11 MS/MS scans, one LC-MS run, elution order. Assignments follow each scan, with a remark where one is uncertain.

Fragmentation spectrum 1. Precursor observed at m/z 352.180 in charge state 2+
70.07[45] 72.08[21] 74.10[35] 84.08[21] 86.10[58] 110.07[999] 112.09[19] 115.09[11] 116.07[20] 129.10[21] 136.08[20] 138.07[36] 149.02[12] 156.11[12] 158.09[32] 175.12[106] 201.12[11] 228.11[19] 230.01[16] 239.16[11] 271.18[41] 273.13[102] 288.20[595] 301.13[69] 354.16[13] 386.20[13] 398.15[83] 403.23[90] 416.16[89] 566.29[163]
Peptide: no reliable match
Neutral mass: 702.345 Da

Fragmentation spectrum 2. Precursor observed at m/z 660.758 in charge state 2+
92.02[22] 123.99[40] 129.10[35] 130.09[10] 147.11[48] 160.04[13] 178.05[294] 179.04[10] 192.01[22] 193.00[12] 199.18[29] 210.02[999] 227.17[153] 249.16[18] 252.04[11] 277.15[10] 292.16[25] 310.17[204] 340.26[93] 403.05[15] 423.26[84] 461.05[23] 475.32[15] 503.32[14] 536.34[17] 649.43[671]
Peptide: none found
Neutral mass: 1319.501 Da

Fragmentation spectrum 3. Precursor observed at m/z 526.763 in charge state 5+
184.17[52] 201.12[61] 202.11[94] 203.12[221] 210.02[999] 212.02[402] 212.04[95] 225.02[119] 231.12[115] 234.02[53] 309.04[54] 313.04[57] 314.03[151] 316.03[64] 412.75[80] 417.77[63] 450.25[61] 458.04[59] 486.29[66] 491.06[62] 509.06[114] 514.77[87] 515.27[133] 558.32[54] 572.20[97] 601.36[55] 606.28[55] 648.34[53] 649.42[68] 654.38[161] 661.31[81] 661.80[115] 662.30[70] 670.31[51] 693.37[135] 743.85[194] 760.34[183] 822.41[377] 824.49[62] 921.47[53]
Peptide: unknown
Neutral mass: 2628.779 Da

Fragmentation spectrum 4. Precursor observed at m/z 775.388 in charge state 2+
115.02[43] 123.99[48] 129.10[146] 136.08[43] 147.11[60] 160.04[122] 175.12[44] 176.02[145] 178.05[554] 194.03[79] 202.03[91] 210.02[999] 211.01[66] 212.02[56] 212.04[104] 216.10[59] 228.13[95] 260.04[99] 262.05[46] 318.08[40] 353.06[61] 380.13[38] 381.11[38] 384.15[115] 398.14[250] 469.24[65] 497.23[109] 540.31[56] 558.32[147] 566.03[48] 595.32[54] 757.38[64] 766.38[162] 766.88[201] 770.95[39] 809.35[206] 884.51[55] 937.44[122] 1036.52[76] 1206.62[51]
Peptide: unidentified
Neutral mass: 1548.761 Da

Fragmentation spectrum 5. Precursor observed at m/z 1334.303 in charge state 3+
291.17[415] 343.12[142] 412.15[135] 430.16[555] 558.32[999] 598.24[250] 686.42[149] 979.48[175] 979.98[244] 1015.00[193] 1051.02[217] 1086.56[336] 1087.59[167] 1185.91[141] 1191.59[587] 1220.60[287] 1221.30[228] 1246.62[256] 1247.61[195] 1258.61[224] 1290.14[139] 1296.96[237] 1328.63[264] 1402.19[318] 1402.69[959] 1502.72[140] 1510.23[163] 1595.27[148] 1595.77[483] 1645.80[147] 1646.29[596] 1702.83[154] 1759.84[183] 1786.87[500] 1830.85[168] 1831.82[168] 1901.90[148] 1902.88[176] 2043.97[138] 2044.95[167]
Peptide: not identified
Neutral mass: 3999.887 Da

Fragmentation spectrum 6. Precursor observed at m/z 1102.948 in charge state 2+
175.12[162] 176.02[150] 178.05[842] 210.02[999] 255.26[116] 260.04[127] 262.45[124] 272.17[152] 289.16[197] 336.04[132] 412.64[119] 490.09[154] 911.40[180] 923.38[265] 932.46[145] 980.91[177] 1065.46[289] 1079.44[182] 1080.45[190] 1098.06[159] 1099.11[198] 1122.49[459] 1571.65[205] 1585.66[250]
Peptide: no peptide assigned
Neutral mass: 2203.881 Da

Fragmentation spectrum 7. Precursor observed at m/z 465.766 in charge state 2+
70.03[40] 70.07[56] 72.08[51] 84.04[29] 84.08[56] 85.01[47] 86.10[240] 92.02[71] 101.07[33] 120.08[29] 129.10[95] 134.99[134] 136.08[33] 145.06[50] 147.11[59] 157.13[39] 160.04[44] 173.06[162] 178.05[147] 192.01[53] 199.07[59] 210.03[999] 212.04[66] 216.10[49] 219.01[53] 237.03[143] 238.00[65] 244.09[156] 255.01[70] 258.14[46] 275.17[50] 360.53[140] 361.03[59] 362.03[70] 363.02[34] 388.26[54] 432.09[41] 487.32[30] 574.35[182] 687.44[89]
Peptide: DQLSRRR
P(correct): 0.45
Also possible: SVQEVLQK, 0.20
More than one peptide fits the precursor and some of the fragments.
Neutral mass: 929.517 Da
Identified fragments, assuming the first:
* 86.10 = immonium L/I
* 574.35 = y4
* 244.09 = b2
* 687.44 = y5
* 216.10 = a2
* 101.07 = immonium Q
* 487.32 = y3
* 84.04 = immonium Q-NH3

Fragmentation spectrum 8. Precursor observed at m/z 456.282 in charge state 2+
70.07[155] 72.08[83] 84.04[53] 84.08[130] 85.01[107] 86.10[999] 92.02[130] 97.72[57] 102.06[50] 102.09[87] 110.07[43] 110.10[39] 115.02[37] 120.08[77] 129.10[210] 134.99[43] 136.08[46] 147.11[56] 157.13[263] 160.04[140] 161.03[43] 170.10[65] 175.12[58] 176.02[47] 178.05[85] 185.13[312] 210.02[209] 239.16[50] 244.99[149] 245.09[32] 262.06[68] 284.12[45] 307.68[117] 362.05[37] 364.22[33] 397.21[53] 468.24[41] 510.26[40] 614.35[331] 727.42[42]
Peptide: no confident match
Neutral mass: 910.549 Da

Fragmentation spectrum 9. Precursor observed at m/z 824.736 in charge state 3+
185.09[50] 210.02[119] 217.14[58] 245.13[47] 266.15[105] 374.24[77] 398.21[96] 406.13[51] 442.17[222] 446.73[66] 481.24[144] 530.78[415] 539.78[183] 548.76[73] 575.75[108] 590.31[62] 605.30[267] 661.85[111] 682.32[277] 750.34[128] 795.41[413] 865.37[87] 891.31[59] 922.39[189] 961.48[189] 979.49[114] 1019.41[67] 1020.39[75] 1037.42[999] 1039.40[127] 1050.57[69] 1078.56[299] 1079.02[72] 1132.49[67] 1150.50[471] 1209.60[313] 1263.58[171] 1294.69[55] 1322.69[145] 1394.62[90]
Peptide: GRPNAADLPSVMLLNGDC[+57.0215]SENLK via the M+1 peak
P(correct): 0.90
PTMs: carbamidomethylation on C18 | Explained intensity: 59% | Neutral mass: 2471.186 Da (M+1 peak)
Identified fragments:
* 530.78 = b11-H2O^2
* 795.41 = b8
* 1209.60 = b12
* 1078.56 = b11
* 682.32 = b7
* 605.30 = b12^2
* 961.48 = b10-H2O
* 922.39 = y8
* 539.78 = b11^2
* 1322.69 = b13
* 481.24 = b10-H2O^2
* 750.34 = y6
* 979.49 = b10
* 661.85 = b13^2
* 398.21 = b8^2
* 865.37 = y7
* 374.24 = y3
* 1050.57 = a11
* 1132.49 = y10-NH3
* 1019.41 = y9-NH3
* 446.73 = b9^2
* 590.31 = y5
* 217.14 = int ML-CO
* 1294.69 = a13
* 185.09 = int PS
* 245.13 = int ML

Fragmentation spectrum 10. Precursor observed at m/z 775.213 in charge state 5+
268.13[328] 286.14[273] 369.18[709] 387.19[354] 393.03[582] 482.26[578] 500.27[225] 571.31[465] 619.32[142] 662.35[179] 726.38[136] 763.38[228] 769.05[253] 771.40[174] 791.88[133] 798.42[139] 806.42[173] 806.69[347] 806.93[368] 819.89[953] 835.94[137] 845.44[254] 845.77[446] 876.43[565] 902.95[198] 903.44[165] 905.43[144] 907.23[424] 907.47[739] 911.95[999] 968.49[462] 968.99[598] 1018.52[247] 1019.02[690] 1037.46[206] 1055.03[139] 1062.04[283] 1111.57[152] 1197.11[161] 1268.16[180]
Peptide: unassigned
Neutral mass: 3871.029 Da

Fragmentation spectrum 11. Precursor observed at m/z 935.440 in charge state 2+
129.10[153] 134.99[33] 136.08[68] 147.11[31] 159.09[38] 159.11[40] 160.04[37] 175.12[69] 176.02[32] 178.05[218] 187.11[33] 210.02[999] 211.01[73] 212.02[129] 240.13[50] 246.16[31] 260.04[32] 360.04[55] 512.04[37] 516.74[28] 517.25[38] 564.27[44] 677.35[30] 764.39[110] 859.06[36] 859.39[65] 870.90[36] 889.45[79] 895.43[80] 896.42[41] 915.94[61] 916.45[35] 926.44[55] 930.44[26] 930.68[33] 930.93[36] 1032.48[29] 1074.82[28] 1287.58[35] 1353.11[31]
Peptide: unidentified
Neutral mass: 1868.865 Da

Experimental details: Organisms in this study: Homo sapiens and Mus musculus. Protein cleavage by trypsin. Instrument used: Q Exactive.